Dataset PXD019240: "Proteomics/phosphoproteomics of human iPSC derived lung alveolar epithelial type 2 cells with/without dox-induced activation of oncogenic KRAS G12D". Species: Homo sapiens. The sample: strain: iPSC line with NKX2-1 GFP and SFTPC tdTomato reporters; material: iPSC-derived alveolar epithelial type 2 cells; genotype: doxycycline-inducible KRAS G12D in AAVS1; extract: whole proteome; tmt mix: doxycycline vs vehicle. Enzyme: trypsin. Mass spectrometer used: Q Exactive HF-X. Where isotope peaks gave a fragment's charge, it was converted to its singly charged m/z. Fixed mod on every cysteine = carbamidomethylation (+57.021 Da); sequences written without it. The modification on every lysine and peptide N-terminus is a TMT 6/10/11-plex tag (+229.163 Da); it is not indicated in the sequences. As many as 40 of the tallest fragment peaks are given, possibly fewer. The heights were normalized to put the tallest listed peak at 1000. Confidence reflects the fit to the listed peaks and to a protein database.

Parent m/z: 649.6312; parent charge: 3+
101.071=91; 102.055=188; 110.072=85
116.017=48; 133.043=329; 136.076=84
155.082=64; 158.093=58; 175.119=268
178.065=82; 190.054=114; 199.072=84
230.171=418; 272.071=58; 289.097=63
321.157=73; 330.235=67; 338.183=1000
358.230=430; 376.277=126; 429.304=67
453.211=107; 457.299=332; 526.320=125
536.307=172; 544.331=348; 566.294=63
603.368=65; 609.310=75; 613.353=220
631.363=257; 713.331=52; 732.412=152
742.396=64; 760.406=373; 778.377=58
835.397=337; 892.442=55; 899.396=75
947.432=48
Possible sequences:
* QVSSECQGEM(+15.99)LDYR (very strong)
Error: +0.3 ppm
Share of listed intensity explained: 85%
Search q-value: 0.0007
Organism: Homo sapiens
Precursor neutral mass: 1945.872 Da
Residues whose order the peaks leave open: C6-Q7, G8-E9
Marked peaks: y1 = 175.119 | y2 = 338.183 | y3 = 453.211 | y4 = 566.294 | y5 = 713.331 | y7 = 899.396 | b1 = 358.230 | b2 = 457.299 | b3 = 544.331 | b4 = 631.363 | b5 = 760.406 | y1-NH3 = 158.093 | y2-NH3 = 321.157 | y6-CH4SO = 778.377 | y7-CH4SO = 835.397 | b3-H2O = 526.320 | b4-H2O = 613.353 | b5-H2O = 742.396 | a1 = 330.235 | a2 = 429.304 | a4 = 603.368 | a5 = 732.412 | internal CQ = 289.097 | imm Q = 101.071 | imm E = 102.055 | imm C(cam) = 133.043 | imm Y = 136.076 | cleaved tag = 230.171